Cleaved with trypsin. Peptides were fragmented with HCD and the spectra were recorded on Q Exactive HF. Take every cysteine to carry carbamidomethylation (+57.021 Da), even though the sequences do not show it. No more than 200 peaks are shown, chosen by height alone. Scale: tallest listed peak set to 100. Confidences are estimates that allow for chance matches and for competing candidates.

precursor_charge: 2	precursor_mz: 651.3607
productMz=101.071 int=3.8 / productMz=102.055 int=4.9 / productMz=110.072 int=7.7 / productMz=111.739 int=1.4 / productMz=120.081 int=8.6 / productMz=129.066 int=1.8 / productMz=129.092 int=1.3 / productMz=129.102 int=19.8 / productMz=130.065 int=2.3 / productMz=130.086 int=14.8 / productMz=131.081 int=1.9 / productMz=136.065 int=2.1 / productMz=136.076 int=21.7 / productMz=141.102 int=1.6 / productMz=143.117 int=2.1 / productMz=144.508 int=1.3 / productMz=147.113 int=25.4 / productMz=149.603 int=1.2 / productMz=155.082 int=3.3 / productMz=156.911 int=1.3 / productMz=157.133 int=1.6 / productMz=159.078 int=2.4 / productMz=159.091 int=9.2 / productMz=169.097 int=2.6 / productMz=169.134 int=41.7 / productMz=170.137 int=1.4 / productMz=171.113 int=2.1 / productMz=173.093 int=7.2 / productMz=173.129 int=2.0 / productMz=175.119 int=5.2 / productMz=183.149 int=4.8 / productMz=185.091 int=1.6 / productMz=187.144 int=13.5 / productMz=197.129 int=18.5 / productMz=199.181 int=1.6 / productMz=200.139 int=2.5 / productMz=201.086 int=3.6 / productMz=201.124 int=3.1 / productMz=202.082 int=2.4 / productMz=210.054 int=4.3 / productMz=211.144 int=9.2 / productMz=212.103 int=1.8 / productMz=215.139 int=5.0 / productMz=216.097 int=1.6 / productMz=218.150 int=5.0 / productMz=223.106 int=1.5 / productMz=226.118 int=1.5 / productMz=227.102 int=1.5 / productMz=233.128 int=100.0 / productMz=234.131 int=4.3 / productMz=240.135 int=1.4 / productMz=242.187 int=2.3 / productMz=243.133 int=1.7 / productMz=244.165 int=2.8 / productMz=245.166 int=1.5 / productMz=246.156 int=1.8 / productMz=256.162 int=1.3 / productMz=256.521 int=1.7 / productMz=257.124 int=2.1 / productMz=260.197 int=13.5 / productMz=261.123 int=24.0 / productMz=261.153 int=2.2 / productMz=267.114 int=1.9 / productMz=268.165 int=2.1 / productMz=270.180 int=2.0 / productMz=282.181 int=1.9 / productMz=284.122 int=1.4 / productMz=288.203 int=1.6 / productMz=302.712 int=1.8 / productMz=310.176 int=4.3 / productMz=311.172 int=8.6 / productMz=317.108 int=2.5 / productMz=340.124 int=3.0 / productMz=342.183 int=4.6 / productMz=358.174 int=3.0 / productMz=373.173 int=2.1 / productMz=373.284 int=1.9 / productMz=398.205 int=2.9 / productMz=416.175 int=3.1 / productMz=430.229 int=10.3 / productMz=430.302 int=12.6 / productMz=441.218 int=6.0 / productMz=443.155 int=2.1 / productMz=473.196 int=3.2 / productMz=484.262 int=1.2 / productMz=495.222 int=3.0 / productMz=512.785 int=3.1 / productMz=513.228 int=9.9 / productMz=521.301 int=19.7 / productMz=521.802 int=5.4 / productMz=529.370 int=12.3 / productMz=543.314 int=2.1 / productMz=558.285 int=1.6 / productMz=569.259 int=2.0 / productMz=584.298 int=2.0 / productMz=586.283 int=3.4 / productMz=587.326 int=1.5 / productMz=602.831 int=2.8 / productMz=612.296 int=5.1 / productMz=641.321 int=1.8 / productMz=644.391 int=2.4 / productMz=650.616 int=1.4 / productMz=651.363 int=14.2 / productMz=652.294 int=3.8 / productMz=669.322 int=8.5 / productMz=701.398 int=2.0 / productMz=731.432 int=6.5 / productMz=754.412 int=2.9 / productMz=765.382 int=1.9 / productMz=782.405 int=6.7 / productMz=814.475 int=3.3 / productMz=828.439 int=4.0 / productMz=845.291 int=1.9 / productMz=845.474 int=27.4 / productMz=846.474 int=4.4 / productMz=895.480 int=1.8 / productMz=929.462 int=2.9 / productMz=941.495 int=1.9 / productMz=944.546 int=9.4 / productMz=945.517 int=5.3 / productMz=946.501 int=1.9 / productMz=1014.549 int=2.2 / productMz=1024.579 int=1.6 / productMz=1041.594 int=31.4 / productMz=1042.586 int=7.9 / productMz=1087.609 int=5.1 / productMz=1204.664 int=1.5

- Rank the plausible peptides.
  PYPVNSDVGILK, probability 99%

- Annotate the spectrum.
  129.102 y1-H2O, 130.086 y1-NH3, 136.076 Y immonium, 143.117 internal GI-CO, 147.113 y1, 169.134 internal PV-CO, 170.137 internal PV-CO isotope, 171.113 internal GI, 197.129 internal PV, 202.082 internal NS, 233.128 a2, 234.131 a2 isotope, 242.187 y2-H2O, 260.197 y2, 261.123 b2, 270.180 internal VGI, 311.172 internal PVN, 317.108 internal NSD, 358.174 b3, 373.284 y3, 398.205 internal PVNS, 416.175 internal VNSD, 430.302 y4, 512.785 y10-NH3(2+), 513.228 internal PVNSD, 521.301 y10(2+), 521.802 y10(2+) isotope, 529.370 y5, 602.831 y11(2+), 612.296 internal PVNSDV, 644.391 y6, 651.363 p(2+), 731.432 y7, 828.439 y8-NH3, 845.474 y8, 846.474 y8 isotope, 944.546 y9, 1041.594 y10, 1204.664 y11

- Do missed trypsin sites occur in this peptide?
  Missed cleavages: none.

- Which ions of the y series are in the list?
  y1, y2, y3, y4, y5, y6, y7, y8, y9, y10 and y11.

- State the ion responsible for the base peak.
  m/z 233.128 is due to a2, that is, the first 2 residues (PY), charge 1+, minus CO.